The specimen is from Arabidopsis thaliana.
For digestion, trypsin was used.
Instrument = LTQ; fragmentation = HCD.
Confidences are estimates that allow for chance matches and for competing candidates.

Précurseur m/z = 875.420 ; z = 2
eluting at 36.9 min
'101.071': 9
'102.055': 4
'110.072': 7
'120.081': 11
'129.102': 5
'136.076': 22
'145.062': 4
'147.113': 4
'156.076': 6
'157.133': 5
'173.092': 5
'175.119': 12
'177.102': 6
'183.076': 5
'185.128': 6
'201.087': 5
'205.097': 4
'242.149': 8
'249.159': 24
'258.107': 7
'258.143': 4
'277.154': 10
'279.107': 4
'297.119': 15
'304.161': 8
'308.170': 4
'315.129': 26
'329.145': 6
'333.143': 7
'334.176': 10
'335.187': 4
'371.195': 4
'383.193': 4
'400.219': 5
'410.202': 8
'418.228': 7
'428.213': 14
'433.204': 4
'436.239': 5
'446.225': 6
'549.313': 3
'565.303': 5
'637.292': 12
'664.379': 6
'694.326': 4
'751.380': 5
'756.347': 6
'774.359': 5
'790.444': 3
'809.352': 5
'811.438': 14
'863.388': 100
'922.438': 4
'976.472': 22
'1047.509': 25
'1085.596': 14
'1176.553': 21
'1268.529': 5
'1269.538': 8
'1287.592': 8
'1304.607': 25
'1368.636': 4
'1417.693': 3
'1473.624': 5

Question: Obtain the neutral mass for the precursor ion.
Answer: Result 1748.825 Da; calc: (m/z − 1.00728) × 2.

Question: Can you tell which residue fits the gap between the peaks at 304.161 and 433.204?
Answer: The spacing of 129.043 matches glutamate (E), whose residue mass is 129.043.

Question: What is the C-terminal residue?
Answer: R = arginine.

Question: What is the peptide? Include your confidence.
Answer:
  GSSTIQEALPEGFEER: 0.99

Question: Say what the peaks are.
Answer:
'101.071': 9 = imm Q
'102.055': 4 = imm E
'110.072': 7 = ?
'120.081': 11 = imm F
'129.102': 5 = ?
'136.076': 22 = ?
'145.062': 4 = b2
'147.113': 4 = ?
'156.076': 6 = ?
'157.133': 5 = internal AL-CO
'173.092': 5 = internal EA-CO
'175.119': 12 = y1
'177.102': 6 = internal GF-CO
'183.076': 5 = internal EA-H2O
'185.128': 6 = internal AL
'201.087': 5 = internal EA
'205.097': 4 = internal GF
'242.149': 8 = internal IQ
'249.159': 24 = ?
'258.107': 7 = internal QE
'258.143': 4 = ?
'277.154': 10 = ?
'279.107': 4 = ?
'297.119': 15 = ?
'304.161': 8 = y2
'308.170': 4 = ?
'315.129': 26 = b4-H2O
'329.145': 6 = internal QEA
'333.143': 7 = b4
'334.176': 10 = ?
'335.187': 4 = ?
'371.195': 4 = internal IQE
'383.193': 4 = ?
'400.219': 5 = ?
'410.202': 8 = ?
'418.228': 7 = a5
'428.213': 14 = b5-H2O
'433.204': 4 = y3
'436.239': 5 = ?
'446.225': 6 = b5
'549.313': 3 = ?
'565.303': 5 = ?
'637.292': 12 = y5
'664.379': 6 = ?
'694.326': 4 = ?
'751.380': 5 = ?
'756.347': 6 = b8-H2O
'774.359': 5 = b8
'790.444': 3 = ?
'809.352': 5 = ?
'811.438': 14 = ?
'863.388': 100 = y7
'922.438': 4 = ?
'976.472': 22 = y8
'1047.509': 25 = y9
'1085.596': 14 = ?
'1176.553': 21 = y10
'1268.529': 5 = ?
'1269.538': 8 = ?
'1287.592': 8 = y11-NH3
'1304.607': 25 = y11
'1368.636': 4 = ?
'1417.693': 3 = y12
'1473.624': 5 = ?
Apparently also in the isolation window: YLGFGC[Carbamidomethyl]EIDEETSTK (2+), giving 147.113 (y1), 277.154 (b2), 334.176 (b3), 436.239 (y4), 694.326 (y6), 809.352 (y7), 922.438 (y8), 1268.529 (y11)